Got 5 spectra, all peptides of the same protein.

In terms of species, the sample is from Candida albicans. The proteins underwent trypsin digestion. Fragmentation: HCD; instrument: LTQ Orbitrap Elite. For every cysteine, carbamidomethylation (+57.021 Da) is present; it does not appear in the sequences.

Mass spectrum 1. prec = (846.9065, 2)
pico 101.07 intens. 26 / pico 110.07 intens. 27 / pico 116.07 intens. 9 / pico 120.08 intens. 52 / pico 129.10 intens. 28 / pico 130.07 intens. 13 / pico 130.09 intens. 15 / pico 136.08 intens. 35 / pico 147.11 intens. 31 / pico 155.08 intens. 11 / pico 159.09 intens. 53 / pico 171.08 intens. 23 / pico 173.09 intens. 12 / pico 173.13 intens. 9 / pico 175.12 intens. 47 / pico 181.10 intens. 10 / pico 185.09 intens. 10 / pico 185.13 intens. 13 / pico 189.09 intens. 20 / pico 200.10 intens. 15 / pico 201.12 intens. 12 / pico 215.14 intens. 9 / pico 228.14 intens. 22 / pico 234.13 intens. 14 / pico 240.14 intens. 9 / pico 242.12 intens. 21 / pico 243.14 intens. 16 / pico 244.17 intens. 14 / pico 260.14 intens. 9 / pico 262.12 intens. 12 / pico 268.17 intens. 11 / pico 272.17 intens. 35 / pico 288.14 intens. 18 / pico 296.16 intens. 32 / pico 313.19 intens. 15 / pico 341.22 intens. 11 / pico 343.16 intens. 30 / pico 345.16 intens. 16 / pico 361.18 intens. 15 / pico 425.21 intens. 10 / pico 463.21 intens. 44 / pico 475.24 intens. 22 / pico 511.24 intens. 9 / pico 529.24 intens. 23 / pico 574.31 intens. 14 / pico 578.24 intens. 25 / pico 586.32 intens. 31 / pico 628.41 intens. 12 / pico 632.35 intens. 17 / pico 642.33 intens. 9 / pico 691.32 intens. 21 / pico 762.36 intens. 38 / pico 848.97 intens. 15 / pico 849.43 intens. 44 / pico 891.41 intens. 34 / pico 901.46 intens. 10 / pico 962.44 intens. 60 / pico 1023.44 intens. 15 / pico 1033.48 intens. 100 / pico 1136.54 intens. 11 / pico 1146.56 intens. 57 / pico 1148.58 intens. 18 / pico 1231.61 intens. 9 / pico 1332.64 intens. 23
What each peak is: 1033.48 (y9) | 962.44 (y8) | 1146.56 (y10) | 159.09 (imm W) | 175.12 (y1) | 463.21 (y3) | 762.36 (y6) | 891.41 (y7) | 343.16 (b4-H2O) | 101.07 (imm Q) | 578.24 (y4) | 529.24 (b5-H2O) | 1332.64 (y11) | 171.08 (b2-H2O) | 242.12 (b3-H2O) | 691.32 (y5) | 189.09 (b2) | 288.14 (int(TW)) | 361.18 (b4) | 185.13 (int(LA)) | 173.09 (int(TA)) | 155.08 (int(TA-H2O)) | 642.33 (b6-H2O) | 260.14 (int(TW-CO))
Peptide matches: {"STATWLAAEAIDQCR": "99%"}

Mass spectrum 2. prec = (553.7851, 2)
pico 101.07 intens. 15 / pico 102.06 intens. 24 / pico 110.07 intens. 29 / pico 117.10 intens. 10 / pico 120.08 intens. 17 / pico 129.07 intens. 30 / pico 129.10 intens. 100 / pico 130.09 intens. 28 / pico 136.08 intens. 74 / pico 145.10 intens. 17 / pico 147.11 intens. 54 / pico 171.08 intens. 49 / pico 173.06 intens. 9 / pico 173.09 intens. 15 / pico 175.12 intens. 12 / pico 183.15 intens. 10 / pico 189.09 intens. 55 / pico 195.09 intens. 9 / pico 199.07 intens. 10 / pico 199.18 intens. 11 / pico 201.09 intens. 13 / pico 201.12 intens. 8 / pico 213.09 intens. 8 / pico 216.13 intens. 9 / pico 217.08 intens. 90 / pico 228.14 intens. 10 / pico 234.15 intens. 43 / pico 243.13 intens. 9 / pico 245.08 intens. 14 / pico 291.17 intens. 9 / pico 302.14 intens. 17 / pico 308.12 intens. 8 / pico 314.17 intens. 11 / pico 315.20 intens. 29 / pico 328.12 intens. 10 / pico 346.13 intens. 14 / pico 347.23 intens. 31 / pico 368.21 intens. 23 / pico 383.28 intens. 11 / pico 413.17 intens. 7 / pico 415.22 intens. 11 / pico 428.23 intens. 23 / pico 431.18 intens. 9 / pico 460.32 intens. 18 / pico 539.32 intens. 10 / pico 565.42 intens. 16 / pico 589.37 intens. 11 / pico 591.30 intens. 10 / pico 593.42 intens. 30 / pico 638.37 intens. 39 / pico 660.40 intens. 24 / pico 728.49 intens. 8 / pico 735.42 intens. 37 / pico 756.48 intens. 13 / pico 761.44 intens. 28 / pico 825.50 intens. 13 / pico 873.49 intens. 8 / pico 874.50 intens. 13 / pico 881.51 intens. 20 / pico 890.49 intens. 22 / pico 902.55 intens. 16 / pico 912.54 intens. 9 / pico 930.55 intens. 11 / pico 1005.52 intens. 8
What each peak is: 129.10 (y1-H2O) | 217.08 (b2) | 189.09 (a2) | 147.11 (y1) | 234.15 (y2) | 347.23 (y3) | 130.09 (y1-NH3) | 761.44 (y7) | 660.40 (y6) | 102.06 (imm E) | 890.49 (y8) | 460.32 (y4) | 302.14 (int(ETA)) | 346.13 (b3) | 314.17 (int(AEI)) | 415.22 (int(TAEI)) | 199.07 (b2-H2O) | 328.12 (b3-H2O) | 431.18 (int(ETAE)) | 216.13 (y2-H2O) | 1005.52 (y9)
Peptide matches: {"TDETAEILSK": "99%"}

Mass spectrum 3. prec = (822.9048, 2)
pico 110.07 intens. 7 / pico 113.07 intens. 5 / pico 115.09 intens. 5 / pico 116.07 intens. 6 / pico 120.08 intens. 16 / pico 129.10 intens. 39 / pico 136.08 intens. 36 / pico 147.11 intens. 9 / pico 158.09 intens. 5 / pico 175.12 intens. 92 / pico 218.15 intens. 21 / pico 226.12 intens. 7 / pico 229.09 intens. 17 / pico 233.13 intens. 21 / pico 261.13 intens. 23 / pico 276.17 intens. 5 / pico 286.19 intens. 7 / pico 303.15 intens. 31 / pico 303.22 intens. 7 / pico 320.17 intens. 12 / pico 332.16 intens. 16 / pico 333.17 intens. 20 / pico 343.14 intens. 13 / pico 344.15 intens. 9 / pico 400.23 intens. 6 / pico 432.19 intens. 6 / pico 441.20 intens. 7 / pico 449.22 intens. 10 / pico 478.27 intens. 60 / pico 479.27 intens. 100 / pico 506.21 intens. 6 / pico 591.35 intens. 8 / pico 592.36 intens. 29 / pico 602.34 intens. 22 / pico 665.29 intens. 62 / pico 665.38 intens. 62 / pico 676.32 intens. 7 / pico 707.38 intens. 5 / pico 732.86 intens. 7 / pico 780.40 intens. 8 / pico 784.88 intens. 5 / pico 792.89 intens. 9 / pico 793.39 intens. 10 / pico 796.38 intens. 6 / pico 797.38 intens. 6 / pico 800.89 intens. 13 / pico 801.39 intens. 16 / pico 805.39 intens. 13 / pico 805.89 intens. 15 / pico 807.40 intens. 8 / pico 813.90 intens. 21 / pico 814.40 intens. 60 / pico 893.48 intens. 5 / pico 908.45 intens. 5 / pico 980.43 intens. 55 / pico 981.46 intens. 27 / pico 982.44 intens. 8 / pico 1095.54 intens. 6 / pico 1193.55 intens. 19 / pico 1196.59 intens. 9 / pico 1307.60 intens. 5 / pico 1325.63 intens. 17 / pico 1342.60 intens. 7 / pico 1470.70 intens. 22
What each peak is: 175.12 (y1) | 665.29 (b5) | 665.38 (y5) | 814.40 (prec-NH3++) | 980.43 (b8) | 136.08 (imm Y) | 303.15 (b2-NH3) | 1470.70 (b12) | 813.90 (prec-H2O++) | 1325.63 (y11) | 120.08 (imm F) | 320.17 (b2) | 449.22 (b3) | 1196.59 (y10) | 780.40 (y6) | 1342.60 (b11) | 303.22 (y2) | 286.19 (y2-NH3) | 732.86 (y12-NH3++) | 400.23 (y3-NH3) | 1095.54 (y9) | 432.19 (b3-NH3) | 1307.60 (y11-H2O) | 158.09 (y1-NH3) | 893.48 (y7)
Peptide matches: {"YRETDSIDTFNKR": "99%"}

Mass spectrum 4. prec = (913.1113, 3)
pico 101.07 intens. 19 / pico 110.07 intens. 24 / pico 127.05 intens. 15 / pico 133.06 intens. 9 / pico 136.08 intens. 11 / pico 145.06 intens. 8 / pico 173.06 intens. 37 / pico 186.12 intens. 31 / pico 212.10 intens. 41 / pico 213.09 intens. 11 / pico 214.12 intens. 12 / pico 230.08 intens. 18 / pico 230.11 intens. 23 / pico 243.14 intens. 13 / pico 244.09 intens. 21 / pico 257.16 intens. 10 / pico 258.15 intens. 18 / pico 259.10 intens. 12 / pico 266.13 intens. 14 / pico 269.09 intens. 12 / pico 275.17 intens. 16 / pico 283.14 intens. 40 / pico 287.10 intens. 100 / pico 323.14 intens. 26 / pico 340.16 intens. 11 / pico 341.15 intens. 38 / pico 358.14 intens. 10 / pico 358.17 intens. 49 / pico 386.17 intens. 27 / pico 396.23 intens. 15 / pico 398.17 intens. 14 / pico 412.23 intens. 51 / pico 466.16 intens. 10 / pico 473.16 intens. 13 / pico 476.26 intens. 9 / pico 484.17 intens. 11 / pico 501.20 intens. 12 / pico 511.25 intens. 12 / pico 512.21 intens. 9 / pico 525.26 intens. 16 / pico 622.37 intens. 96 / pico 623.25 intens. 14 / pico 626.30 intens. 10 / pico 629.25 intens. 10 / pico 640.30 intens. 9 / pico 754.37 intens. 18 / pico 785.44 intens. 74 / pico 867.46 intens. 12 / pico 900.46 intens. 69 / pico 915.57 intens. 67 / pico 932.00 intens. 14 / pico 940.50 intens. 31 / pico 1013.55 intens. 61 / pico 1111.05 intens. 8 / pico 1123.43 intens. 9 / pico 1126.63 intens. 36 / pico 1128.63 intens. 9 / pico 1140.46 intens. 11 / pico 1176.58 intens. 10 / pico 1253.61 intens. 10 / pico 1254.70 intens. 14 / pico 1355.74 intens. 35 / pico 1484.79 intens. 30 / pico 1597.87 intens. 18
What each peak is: 287.10 (b3) | 622.37 (y5) | 785.44 (y6) | 900.46 (y7) | 1013.55 (y8) | 412.23 (y3) | 358.17 (a4) | 212.10 (int(PN)) | 283.14 (int(PNA)) | 173.06 (b2) | 1126.63 (y9) | 1355.74 (y11) | 186.12 (int(NV-CO)) | 940.50 (y16++) | 1484.79 (y12) | 386.17 (b4) | 110.07 (imm H) | 230.11 (int(TQ)) | 244.09 (int(DQ)) | 101.07 (imm Q) | 258.15 (y2-NH3) | 1597.87 (y13) | 230.08 (int(DN)) | 275.17 (y2) | 396.23 (int(PNAL)) | 1254.70 (y10) | 932.00 (y16-NH3++) | 266.13 (int(HQ)) | 398.17 (int(DPNA)) | 243.14 (int(LE)) | 501.20 (b5) | 259.10 (a3) | 214.12 (int(NV)) | 269.09 (b3-H2O) | 213.09 (int(DP)) | 484.17 (b5-NH3) | 136.08 (imm Y) | 1140.46 (b11) | 629.25 (b6) | 257.16 (y2-H2O) | 1176.58 (y20++) | 358.14 (int(DQN)) | 476.26 (int(PLHQ)) | 1123.43 (b11-NH3) | 145.06 (a2)
Peptide matches: {"GDNVDQNDPNALETQLIDYPLHQK": "99%"}

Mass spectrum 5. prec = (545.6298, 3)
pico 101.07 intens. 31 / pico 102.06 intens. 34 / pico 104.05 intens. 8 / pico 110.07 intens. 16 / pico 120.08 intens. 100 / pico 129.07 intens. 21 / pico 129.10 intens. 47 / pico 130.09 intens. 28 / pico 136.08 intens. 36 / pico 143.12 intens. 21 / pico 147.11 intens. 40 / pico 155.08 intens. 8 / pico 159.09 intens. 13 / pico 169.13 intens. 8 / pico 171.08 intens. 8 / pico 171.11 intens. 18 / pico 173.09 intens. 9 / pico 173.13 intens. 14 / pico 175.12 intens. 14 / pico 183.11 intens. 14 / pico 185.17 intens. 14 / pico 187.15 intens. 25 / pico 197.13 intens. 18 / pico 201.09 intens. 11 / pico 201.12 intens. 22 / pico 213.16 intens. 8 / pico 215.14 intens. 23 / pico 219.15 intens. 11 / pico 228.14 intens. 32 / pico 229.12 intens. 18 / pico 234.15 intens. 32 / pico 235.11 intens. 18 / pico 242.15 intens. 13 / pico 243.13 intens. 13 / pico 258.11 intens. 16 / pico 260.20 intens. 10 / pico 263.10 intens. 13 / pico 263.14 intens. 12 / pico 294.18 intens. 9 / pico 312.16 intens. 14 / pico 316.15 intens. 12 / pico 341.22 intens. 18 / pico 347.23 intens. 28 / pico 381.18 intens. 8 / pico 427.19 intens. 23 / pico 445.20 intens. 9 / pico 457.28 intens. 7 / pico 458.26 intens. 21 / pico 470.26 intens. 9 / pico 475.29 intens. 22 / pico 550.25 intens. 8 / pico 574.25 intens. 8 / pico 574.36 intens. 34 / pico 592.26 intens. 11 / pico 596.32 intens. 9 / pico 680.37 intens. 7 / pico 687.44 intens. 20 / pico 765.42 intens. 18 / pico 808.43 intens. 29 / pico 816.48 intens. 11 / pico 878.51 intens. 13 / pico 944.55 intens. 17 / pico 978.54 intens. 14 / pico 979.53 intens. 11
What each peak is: 120.08 (imm F) | 129.10 (y1-H2O) | 147.11 (y1) | 102.06 (a1) | 574.36 (y5) | 234.15 (y2) | 228.14 (int(VGA)) | 101.07 (imm Q) | 347.23 (y3) | 130.09 (y1-NH3) | 427.19 (b4-H2O) | 475.29 (y4) | 458.26 (y4-NH3) | 687.44 (y6) | 341.22 (int(LVQ)) | 944.55 (y9) | 258.11 (int(GAE)) | 312.16 (b3-H2O) | 316.15 (int(SLD)) | 592.26 (b5) | 816.48 (y7) | 445.20 (b4) | 470.26 (int(ELVQ)) | 574.25 (b5-H2O) | 457.28 (y4-H2O)
Peptide matches: {"ESLDFVGAELVQLSK": "99%"}

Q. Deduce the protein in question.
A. Acyl-coenzyme A oxidase (POX1-3, Q5AJD9).

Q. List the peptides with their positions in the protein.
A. YRETDSIDTFNKR (89-101), GDNVDQNDPNALETQLIDYPLHQK (330-353), STATWLAAEAIDQCR (414-428), ESLDFVGAELVQLSK (541-555), TDETAEILSK (700-709).

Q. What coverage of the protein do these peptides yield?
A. They cover 77 of 709 residues (11%).